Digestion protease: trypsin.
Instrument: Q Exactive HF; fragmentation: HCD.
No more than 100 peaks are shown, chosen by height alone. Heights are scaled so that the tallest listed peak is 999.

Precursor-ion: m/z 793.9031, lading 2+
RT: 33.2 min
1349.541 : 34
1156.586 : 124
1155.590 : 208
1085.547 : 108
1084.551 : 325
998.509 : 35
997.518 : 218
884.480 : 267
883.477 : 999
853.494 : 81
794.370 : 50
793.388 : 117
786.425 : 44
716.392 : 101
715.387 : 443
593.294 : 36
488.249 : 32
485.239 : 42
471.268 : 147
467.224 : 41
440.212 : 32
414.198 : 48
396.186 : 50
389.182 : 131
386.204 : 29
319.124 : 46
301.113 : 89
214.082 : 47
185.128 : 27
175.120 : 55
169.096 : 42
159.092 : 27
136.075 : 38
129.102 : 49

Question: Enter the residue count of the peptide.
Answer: Length: 17 residues.

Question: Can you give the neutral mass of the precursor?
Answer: (m/z − 1.00728) × 2 = 1585.792 Da.

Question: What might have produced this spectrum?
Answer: SSGSLASNPAPFPAGAR (prob. 0.99)

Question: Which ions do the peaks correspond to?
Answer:
mz,ion
175.120,y1
471.268,y5
715.387,y7
786.425,y8
883.477,y9
997.518,y10
1084.551,y11
1155.590,y12
319.124,b4
214.082,b3-H2O
301.113,b4-H2O
414.198,b5-H2O
485.239,b6-H2O
169.096,internal-PA
185.128,internal-LA
386.204,internal-LASN
716.392,y7 13C
884.480,y9 13C
1085.547,y11 13C
1156.586,y12 13C

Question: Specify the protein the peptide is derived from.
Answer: Decreased expression in renal and prostate cancer protein (DERPC, P0CG12), residues 75 to 91.